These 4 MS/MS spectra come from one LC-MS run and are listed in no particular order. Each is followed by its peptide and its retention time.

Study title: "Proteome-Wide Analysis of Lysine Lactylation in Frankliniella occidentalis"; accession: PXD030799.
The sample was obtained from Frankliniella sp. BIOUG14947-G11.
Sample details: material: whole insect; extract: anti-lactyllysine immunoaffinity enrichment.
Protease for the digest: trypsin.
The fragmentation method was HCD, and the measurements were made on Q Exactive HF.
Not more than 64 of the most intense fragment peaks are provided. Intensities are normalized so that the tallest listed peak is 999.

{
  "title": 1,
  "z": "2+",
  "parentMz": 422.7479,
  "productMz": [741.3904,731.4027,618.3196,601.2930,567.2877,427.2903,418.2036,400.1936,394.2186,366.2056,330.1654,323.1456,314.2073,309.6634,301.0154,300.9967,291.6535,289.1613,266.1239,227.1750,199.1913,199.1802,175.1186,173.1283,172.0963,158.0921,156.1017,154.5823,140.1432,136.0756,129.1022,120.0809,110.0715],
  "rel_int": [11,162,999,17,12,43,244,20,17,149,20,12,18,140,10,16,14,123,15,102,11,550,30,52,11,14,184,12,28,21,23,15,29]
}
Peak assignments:
* 618.3196 = y5
* 199.1802 = a2
* 418.2036 = y4
* 731.4027 = y6
* 366.2056 = y6 2+
* 309.6634 = y5 2+
* 289.1613 = y3
* 227.1750 = b2
* 427.2903 = b3
* 175.1186 = y1
* 330.1654 = int(K(lac)E)
* 400.1936 = y4-H2O
* 314.2073 = int(IK(lac))
* 601.2930 = y5-NH3
* 158.0921 = y1-NH3
Putative peptide: LIK(lac)EGGR, 90%
Eluted at 17.1 min

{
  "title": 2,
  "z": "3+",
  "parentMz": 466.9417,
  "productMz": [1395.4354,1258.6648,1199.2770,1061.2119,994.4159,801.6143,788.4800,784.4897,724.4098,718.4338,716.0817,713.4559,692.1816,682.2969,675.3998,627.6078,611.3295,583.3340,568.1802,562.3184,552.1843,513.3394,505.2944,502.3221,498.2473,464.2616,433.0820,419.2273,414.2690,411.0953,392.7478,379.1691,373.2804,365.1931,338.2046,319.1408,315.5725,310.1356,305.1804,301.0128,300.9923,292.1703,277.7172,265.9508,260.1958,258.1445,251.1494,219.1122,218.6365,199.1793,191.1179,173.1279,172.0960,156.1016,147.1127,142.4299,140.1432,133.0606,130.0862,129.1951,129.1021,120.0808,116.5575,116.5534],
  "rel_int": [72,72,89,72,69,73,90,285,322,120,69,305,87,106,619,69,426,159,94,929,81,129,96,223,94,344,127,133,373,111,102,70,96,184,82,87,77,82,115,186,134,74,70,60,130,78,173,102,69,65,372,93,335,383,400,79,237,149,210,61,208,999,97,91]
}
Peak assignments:
* 120.0808 = immonium F
* 562.3184 = y5
* 675.3998 = y6
* 611.3295 = b5
* 147.1127 = y1
* 464.2616 = b4
* 724.4098 = b6
* 130.0862 = y1-NH3
* 129.1021 = y1-H2O
* 365.1931 = b3
* 251.1494 = b2
* 583.3340 = a5
* 305.1804 = y3
* 505.2944 = y4
* 498.2473 = int(HNVF)
* 788.4800 = y7
* 338.2046 = y6 2+
* 258.1445 = int(GK(lac))
Putative peptide: LHNVFIIGK(lac)GTK, 90%
Eluted at 39.8 min

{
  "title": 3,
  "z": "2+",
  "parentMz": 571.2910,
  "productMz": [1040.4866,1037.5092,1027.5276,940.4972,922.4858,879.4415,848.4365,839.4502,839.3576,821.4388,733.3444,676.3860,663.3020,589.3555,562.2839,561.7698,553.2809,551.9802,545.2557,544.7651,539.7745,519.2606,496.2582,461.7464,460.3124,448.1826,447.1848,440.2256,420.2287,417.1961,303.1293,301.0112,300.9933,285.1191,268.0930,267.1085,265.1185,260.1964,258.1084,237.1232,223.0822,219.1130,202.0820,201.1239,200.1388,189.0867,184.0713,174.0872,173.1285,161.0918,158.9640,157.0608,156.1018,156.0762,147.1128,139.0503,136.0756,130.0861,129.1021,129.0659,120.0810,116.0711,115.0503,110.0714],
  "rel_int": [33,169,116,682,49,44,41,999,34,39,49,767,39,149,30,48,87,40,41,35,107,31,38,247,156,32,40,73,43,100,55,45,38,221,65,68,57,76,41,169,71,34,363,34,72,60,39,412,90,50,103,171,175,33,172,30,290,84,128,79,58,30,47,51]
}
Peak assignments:
* 839.4502 = y6
* 676.3860 = y5
* 940.4972 = y7
* 174.0872 = a2
* 202.0820 = b2
* 136.0756 = immonium Y
* 461.7464 = y7-H2O 2+
* 285.1191 = b3-H2O
* 147.1128 = y1
* 237.1232 = int(TY-CO)
* 460.3124 = y3
* 589.3555 = y4
* 129.1021 = y1-H2O
* 1027.5276 = y8
* 417.1961 = int(SEK(lac))
* 130.0861 = y1-NH3
* 260.1964 = y2
* 189.0867 = int(ST)
* 265.1185 = int(TY)
* 303.1293 = b3
* 161.0918 = int(ST-CO)
* 922.4858 = y7-H2O
* 420.2287 = y6 2+
* 184.0713 = b2-H2O
* 821.4388 = y6-H2O
* 448.1826 = b4-H2O
* 562.2839 = parent-H2O 2+
Putative peptide: NSTYSEK(lac)LK, 90%
Eluted at 24.3 min

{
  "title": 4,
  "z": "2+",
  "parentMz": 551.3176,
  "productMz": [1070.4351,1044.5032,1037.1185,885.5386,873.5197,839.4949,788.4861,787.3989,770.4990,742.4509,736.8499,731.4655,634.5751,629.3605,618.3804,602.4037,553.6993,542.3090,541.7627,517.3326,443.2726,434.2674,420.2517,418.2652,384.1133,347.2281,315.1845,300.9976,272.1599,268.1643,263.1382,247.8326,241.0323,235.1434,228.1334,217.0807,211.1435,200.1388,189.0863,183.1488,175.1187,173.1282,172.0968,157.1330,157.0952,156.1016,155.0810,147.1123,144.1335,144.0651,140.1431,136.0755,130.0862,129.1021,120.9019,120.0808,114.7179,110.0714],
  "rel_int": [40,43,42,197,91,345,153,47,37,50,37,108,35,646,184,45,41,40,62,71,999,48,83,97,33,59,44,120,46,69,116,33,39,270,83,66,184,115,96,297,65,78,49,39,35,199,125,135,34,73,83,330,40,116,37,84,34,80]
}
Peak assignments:
* 443.2726 = y8 2+
* 885.5386 = y8
* 618.3804 = y5
* 788.4861 = y7
* 147.1123 = y1
* 129.1021 = y1-H2O
* 731.4655 = y6
* 418.2652 = y3
* 189.0863 = a2
* 517.3326 = y4
* 268.1643 = int(PGL)
* 217.0807 = b2
* 347.2281 = y2
* 434.2674 = y8-H2O 2+
* 272.1599 = int(GLT)
* 542.3090 = parent-H2O 2+
* 130.0862 = y1-NH3
Putative peptide: DTPGLTVAK(lac)K, 90%
Eluted at 34.9 min